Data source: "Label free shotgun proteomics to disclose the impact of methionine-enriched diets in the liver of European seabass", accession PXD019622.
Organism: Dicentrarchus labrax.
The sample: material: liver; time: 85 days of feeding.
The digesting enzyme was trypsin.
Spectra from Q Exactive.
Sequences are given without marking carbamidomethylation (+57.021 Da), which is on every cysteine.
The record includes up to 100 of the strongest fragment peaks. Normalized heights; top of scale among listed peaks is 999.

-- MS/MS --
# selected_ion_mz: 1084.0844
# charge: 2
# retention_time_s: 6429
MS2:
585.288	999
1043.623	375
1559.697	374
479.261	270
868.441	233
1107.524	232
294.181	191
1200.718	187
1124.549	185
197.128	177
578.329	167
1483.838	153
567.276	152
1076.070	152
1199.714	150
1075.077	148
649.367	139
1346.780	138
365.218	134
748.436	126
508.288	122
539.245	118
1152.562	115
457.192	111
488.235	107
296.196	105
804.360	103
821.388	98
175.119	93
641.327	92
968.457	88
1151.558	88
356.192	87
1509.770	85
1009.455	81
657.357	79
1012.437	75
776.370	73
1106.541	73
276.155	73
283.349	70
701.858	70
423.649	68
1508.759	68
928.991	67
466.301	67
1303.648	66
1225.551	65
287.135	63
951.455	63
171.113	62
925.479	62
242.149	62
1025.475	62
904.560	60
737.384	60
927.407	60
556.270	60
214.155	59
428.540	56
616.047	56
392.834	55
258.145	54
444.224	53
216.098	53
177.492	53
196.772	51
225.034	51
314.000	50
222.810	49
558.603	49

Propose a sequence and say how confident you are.
1. QIENAQHFGVPVVVAVNAFK, 0.99

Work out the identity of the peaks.
y(2) 294.18 | y(3) 365.22 | y(4) 479.26 | y(5) 578.33 | y(6) 649.37 | y(7) 748.44 | y(10) 1043.62 | y(12) 1199.71 | y(13) 1346.78 | y(14) 1483.84 | b(2) 242.15 | b(5) 556.27 | b(7) 821.39 | b(8) 968.46 | b(9) 1025.48 | b(10) 1124.55 | b(5)-NH3 539.25 | b(7)-NH3 804.36 | b(10)-H2O 1106.54 | b(10)-NH3 1107.52 | b(12)-NH3 1303.65 | b(13)-NH3^2+ 701.86 | b(18)-NH3^2+ 928.99 | a(2) 214.16 | prec-H2O^2+ 1075.08 | VPV internal 296.20 | AVNA internal 356.19 | PVVVA internal 466.30 | y(12) M+1 1200.72

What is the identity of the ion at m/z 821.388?
The m/z 821.388 peak is b(7), meaning the first 7 residues (QIENAQH), charge 1+.